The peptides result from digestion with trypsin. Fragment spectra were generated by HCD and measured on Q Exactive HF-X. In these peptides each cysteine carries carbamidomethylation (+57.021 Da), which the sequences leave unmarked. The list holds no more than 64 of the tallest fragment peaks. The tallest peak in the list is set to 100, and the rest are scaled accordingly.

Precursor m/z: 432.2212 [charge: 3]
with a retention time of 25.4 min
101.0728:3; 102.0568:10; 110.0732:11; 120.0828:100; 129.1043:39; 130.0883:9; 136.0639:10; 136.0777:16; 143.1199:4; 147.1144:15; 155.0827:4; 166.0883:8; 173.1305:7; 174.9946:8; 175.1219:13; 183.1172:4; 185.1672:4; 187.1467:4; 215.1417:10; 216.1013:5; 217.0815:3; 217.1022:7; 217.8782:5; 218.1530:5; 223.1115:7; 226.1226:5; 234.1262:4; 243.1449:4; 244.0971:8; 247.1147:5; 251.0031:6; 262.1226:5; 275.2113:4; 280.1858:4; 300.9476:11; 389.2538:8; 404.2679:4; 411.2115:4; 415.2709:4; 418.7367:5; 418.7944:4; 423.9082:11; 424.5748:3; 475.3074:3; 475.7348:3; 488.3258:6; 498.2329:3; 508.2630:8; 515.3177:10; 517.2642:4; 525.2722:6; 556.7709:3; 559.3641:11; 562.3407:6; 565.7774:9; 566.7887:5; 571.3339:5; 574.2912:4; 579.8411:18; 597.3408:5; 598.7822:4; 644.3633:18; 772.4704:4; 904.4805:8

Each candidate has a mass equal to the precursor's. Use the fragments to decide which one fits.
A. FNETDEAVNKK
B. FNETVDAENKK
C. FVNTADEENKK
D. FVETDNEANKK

A

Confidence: 99%
Ions assigned: {"120.0828": "F immonium", "129.1043": "y1-H2O", "147.1144": "y1", "559.3641": "y5", "102.0568": "E immonium", "130.0883": "y1-NH3", "565.7774": "y10-NH3 2+", "389.2538": "y3", "508.2630": "y9-H2O 2+", "904.4805": "y8", "488.3258": "y4", "262.1226": "b2", "574.2912": "y10 2+", "517.2642": "y9 2+", "275.2113": "y2", "234.1262": "a2", "280.1858": "y5 2+"}